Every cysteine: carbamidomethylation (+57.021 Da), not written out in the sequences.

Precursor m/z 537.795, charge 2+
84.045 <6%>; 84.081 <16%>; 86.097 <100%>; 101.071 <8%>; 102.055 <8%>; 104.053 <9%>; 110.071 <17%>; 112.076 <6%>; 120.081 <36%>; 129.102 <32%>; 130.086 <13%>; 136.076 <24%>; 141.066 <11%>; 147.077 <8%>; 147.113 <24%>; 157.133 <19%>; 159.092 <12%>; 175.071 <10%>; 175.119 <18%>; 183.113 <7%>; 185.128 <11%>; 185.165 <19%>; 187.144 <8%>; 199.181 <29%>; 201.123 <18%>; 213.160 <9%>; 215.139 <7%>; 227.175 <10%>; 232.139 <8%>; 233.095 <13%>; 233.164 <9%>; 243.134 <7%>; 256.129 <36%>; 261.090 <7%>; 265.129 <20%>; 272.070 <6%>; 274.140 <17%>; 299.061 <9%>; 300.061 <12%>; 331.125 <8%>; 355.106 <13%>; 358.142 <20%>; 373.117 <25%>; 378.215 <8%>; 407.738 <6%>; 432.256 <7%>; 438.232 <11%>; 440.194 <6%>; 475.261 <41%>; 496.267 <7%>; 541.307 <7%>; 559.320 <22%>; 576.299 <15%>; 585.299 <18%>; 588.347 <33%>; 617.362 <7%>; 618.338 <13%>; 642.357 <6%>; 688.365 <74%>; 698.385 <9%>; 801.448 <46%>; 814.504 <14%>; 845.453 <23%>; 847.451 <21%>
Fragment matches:
- 175.12: y1
- 232.14: y2
- 559.32: y5
- 688.37: y6
- 801.45: y7
- 175.07: b2
- 274.14: b3
- 541.31: y5-H2O
- 256.13: b3-H2O
- 147.08: a2
- 84.05: immonium E-H2O
- 86.10: immonium L/I
- 102.06: immonium E
Best match: SSVLES(fo)IVGR, 0.85
Modifications: formylation on S6 | Elemental formula: C45H79N13O17 | Monoisotopic mass: 1073.5717 Da | Share of listed intensity explained: 33% | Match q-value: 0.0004

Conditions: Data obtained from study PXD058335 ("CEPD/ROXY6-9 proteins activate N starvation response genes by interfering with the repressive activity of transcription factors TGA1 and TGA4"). organism=Arabidopsis thaliana. Recorded for this sample: strain: Col-0; material: root; treatment: biotin 150 µM, 1 h; extract: streptavidin pull-down of biotinylated proteins. Proteolytic enzyme: trypsin. The mass spectrometer used for acquisition was Q Exactive HF. Multiply charged fragments may be listed at their singly charged m/z, since the data were charge-deconvoluted.